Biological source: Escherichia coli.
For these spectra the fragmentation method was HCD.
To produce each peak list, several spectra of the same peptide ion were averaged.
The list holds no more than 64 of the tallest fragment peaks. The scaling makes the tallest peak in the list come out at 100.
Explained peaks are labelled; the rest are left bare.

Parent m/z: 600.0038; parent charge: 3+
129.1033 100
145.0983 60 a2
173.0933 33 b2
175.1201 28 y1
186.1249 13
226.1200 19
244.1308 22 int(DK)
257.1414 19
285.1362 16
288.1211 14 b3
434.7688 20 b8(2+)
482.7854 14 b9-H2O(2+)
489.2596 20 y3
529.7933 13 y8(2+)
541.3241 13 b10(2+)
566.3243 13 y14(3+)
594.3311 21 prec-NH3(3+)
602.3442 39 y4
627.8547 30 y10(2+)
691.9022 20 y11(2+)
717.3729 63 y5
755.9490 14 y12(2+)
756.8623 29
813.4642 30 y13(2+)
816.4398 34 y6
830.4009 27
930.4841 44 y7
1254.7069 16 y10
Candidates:
1. TADKKPVKNVDLWQR 0.99
Cleavages seen: 12 of 14
Protein's organism: Escherichia coli